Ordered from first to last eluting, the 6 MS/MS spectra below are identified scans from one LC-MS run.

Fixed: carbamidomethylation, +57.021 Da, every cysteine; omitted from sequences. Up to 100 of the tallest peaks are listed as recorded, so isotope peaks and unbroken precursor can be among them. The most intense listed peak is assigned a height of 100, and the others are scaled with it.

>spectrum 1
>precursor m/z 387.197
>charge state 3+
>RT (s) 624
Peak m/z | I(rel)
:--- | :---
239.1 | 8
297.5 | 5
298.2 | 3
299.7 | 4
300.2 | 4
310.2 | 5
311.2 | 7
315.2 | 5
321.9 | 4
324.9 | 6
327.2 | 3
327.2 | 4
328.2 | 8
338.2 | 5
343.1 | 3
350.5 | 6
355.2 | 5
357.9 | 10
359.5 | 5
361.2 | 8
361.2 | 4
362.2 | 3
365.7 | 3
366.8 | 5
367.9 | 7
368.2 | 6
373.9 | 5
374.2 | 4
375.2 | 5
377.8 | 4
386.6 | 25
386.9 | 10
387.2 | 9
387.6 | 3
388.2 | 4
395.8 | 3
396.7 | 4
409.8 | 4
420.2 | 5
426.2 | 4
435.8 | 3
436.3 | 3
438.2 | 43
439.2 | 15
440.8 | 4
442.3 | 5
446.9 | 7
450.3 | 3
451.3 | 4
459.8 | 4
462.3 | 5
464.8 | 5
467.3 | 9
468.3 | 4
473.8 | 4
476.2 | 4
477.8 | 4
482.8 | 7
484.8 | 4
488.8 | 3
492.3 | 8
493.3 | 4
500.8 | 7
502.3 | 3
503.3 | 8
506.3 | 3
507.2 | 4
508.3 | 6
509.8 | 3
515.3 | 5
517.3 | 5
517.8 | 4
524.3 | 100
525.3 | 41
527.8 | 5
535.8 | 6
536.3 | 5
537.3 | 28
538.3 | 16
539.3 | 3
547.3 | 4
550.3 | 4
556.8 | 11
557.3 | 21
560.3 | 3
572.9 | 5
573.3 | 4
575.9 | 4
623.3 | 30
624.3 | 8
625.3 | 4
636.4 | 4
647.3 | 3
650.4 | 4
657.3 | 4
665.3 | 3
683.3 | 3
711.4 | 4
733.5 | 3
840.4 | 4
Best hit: THAQVVGERY (firm)
Mods: none
Intensity explained: 38%
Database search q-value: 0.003
Peaks accounted for: b2 239.1; b3 310.2; b4 438.2; b4 iso1 439.2; y3 467.3; y4 524.3; y4 iso1 525.3; b5 537.3; y5 623.3; y5 iso1 624.3; b6 636.4

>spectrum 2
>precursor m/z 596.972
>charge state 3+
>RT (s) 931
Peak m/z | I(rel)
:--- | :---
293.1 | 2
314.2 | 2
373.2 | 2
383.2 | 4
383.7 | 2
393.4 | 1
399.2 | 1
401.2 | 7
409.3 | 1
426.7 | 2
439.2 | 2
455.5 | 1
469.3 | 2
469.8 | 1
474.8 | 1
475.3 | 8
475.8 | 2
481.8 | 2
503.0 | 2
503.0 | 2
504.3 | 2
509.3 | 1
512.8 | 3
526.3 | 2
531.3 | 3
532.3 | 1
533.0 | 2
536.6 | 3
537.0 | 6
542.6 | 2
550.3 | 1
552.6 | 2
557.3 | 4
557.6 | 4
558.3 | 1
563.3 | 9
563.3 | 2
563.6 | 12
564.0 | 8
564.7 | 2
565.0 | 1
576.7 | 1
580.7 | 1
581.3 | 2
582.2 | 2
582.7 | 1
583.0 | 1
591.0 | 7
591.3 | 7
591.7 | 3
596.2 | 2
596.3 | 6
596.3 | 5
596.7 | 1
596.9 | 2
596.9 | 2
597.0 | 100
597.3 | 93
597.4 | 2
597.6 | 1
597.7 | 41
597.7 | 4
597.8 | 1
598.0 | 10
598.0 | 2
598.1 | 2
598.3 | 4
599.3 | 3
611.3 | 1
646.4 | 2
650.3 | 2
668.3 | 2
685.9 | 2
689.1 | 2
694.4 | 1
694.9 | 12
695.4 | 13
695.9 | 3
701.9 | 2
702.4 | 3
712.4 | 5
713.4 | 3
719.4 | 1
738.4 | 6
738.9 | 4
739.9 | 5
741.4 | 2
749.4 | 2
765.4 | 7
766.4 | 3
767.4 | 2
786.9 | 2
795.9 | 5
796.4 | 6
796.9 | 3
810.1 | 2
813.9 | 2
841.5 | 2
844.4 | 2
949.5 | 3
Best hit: TPDSPTIKPSPAASKEY (firm)
Mods: none
Intensity explained: 21%
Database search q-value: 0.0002
Peaks accounted for: y2-H2O 293.1; b3 314.2; b4 401.2; y8 2+ 426.7; y3 439.2; b9 2+ 469.3; y9 2+ 475.3; b10 2+ 512.8; y4 526.3; b16 3+ 537.0; y16 3+ 563.6; b6-H2O 581.3; parent-H2O 3+ 591.0; y12 2+ 646.4; y6-H2O 650.3; y6 668.3; b7-H2O 694.4; y13 2+ 694.9; b7 712.4; b7 iso1 713.4; y14 2+ 738.4; b15 2+ 739.9; y7 765.4; y7 iso1 766.4; y15 2+ 795.9; y16 2+ 844.4; y9 949.5

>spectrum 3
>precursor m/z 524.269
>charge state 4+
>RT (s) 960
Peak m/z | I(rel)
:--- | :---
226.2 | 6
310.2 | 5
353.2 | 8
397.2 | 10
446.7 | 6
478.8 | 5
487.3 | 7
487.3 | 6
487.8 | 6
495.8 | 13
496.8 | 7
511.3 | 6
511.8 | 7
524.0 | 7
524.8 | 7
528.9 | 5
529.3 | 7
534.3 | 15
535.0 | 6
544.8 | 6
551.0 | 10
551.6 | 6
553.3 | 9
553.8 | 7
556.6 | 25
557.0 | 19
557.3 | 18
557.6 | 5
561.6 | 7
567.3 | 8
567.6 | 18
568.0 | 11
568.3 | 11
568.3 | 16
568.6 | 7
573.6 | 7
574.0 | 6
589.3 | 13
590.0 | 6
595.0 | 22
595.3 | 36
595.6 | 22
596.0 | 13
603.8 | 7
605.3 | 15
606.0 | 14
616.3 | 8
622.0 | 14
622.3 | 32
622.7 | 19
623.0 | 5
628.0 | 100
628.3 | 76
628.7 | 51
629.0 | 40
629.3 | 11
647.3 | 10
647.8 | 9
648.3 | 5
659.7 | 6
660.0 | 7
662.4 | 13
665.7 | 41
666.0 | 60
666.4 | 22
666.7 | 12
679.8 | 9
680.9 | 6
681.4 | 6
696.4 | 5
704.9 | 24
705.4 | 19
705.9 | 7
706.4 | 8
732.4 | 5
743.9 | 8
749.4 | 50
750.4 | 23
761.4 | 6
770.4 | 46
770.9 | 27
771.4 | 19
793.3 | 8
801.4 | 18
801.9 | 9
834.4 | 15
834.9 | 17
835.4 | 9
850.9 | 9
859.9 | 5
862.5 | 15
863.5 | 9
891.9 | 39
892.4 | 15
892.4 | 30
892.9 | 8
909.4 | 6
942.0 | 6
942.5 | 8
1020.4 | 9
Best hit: VLVDKMDSTDQISKHSKY (firm)
Mods: none
Intensity explained: 30%
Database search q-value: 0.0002
Peaks accounted for: y2 310.2; y3 397.2; y4 534.3; y10 2+ 603.8; y16 3+ 628.0; y11 2+ 647.3; y5 662.4; y17 3+ 666.0; y12 2+ 704.9; y6-NH3 732.4; y6 749.4; y6 iso1 750.4; y13 2+ 770.4; b7 801.4; y14 2+ 834.4; y7 862.5; y7 iso1 863.5; y15 2+ 891.9

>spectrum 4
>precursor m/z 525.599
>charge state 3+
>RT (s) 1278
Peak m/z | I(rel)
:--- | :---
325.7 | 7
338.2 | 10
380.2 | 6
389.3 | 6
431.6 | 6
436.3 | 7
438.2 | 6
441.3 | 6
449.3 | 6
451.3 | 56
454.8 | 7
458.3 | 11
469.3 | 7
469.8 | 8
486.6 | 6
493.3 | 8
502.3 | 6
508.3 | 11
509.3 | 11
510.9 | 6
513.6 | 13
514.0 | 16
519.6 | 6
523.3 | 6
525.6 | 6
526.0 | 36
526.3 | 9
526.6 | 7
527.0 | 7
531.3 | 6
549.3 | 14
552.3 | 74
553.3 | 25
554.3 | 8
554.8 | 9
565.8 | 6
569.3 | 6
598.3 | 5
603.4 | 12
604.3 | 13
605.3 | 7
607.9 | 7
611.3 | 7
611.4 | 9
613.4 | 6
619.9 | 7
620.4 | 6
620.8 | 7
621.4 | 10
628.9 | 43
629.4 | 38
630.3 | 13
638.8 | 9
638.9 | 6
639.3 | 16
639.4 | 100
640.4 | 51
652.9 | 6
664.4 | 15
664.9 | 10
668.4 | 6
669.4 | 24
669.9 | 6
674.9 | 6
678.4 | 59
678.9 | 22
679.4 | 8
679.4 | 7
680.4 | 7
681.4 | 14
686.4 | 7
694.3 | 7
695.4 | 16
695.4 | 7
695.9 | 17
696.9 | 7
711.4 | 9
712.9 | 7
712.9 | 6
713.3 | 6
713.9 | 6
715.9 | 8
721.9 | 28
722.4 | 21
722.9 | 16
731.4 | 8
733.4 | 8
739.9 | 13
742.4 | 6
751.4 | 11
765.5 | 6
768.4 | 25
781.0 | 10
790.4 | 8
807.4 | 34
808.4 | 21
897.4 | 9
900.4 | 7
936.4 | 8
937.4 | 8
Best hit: GQIHIEEESTIRY (firm)
Mods: none
Intensity explained: 41%
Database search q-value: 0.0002
Peaks accounted for: y2 338.2; b4 436.3; y7 2+ 449.3; y3 451.3; y8 2+ 514.0; b5-H2O 531.3; b5 549.3; y4 552.3; y4 iso1 553.3; y5-H2O 621.4; y10 2+ 638.8; y5 639.4; y5 iso1 640.4; b6 678.4; y11 2+ 695.4; y6 768.4; b7 807.4; b7 iso1 808.4; y7 897.4; b8 936.4

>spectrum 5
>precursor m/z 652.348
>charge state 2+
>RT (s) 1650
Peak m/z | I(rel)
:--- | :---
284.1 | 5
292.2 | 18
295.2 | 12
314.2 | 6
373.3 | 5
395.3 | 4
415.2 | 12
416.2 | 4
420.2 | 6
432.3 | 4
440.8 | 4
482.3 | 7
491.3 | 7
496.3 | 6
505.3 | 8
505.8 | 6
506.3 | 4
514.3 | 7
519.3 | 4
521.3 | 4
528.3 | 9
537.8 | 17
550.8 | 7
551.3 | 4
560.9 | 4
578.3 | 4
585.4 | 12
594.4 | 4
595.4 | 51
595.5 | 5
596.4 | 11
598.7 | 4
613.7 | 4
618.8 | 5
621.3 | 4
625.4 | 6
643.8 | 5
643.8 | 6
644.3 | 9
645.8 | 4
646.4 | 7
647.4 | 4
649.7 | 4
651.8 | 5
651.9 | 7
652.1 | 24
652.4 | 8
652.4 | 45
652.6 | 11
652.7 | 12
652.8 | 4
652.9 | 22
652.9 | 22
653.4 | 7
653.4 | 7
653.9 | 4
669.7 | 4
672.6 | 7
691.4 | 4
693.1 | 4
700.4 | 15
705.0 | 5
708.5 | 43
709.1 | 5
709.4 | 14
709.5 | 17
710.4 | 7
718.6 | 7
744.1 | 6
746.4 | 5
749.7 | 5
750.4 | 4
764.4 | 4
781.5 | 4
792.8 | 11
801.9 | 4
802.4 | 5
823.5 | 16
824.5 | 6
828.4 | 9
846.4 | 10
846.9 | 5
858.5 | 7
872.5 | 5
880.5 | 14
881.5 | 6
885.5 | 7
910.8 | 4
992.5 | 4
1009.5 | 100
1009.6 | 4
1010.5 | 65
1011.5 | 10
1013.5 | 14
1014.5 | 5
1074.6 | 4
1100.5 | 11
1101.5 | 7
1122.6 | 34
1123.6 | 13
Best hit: KGQPAIIDGELY (firm)
Mods: none
Intensity explained: 33%
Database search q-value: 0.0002
Peaks accounted for: y2 295.2; b3 314.2; b5 482.3; b6 595.4; parent-NH3 2+ 644.3; b7 708.5; y6 709.4; b8 823.5; b8 iso1 824.5; b9 880.5; b9 iso1 881.5; b10-NH3 992.5; b10 1009.5; y10-H2O 1100.5; b11 1122.6; b11 iso1 1123.6

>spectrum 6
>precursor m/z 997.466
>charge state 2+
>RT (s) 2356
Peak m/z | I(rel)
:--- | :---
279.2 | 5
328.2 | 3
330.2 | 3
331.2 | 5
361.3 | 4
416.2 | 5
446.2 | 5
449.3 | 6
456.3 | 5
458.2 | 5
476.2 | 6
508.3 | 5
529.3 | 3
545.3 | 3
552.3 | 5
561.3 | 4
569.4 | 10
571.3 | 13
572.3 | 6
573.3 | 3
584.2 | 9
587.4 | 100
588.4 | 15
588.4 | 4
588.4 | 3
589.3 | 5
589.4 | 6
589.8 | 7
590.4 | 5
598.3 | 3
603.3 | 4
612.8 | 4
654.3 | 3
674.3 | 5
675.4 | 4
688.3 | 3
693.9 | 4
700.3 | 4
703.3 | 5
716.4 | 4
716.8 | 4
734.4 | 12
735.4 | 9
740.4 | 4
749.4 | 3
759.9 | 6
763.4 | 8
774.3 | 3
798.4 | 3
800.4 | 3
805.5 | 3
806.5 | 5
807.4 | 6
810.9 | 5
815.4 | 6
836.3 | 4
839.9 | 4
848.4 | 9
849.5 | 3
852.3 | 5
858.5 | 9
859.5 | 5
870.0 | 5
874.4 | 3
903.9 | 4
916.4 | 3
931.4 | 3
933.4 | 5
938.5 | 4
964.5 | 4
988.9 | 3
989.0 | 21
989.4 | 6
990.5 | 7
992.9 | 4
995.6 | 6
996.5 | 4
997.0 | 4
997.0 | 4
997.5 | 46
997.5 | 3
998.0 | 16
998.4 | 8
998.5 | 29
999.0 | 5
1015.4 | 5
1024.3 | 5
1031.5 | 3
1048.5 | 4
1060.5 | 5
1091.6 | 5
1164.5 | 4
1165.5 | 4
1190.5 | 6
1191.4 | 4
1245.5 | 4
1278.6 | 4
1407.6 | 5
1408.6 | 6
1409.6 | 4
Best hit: DQMTIEDLNEAFPETKL (good)
Mods: none
Intensity explained: 29%
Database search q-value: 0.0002
Peaks accounted for: y3 361.3; b4-H2O 458.2; b4 476.2; a5 561.3; y5-H2O 569.4; b5-H2O 571.3; y5 587.4; y5 iso1 588.4; b6-H2O 700.3; y6-H2O 716.4; y6 734.4; b7-H2O 815.4; y8-H2O 916.4; y9-NH3 1031.5; y9 1048.5; b9 1060.5; b12 1407.6

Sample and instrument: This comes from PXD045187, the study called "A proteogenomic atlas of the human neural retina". Species: Homo sapiens. Proteogenomic atlas of the healthy human neural retina, combining long-read RNA sequencing, whole-genome sequencing and shotgun proteomics to find novel transcript and protein isoforms. Neural retina from three donors without visual impairment was digested with several proteases to maximise coverage and searched against a custom database of predicted novel open reading frames. Retina homogenised, reduced/alkylated, in-solution digestion with trypsin, chymotrypsin or LysC+AspN; Evosep One C18 (30 samples/day), timsTOF Pro 2, positive mode dda-PASEF. The sample: material: neural retina; clinical group: healthy (no visual impairment). The digesting enzyme was chymotrypsin. The experiment used timsTOF Pro 2 as its mass spectrometer. Fragment m/z values are accurate only to about 0.5.